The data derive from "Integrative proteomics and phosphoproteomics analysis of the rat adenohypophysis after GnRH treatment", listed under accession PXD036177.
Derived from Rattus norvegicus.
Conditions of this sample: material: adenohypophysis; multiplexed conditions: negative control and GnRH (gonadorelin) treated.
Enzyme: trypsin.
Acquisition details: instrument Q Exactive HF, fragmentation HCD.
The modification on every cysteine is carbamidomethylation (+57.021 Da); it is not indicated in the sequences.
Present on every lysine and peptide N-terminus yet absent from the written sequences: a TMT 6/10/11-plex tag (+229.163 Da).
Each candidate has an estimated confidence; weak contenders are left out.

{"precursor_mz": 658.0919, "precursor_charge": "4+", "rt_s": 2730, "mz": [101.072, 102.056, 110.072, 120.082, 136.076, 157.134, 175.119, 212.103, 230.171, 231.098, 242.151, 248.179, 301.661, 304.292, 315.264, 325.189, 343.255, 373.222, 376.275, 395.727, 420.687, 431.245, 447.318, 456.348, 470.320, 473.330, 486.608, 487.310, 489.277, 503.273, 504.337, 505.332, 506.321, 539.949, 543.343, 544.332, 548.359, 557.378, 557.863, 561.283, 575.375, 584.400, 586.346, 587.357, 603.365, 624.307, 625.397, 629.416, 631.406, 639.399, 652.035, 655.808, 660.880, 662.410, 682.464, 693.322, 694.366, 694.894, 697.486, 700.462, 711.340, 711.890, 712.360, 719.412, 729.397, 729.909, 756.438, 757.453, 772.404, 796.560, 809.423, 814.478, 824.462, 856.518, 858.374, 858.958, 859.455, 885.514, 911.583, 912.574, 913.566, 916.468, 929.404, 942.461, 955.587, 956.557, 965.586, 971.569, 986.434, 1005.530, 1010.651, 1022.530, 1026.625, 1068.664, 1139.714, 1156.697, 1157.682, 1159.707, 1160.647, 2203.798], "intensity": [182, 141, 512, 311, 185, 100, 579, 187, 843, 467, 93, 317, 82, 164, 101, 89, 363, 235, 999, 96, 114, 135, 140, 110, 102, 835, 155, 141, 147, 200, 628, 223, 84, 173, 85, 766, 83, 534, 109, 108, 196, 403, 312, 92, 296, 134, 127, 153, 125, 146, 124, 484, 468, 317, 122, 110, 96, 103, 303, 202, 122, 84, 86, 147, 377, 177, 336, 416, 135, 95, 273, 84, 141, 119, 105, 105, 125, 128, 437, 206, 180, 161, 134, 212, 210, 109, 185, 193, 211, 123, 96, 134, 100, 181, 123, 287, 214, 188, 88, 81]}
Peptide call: SFCSM(ox)AGPNLIAIGSSESAQK
Confidence: very high
Lower-ranked matches: none in contention
Mods: oxidation on M5; Theoretical neutral mass: 2628.3293 Da; Intensity explained: 21%; From protein: N(G),N(G)-dimethylarginine dimethylaminohydrolase 1 (Ddah1, O08557); Position in protein: 176-196; Protein's organism: Rattus norvegicus; Measured neutral mass: 2628.338 Da
Fragment matches: 101.07 [Q immonium], 102.06 [E immonium], 120.08 [F immonium], 230.17 [whole tag], 376.28 [y1], 487.31 [y2-17], 504.34 [y2], 575.38 [y3], 624.31 [b3], 662.41 [y4], 693.32 [b4-18], 711.34 [b4], 858.37 [b5], 929.40 [b6], 986.43 [b7], 1022.53 [y8]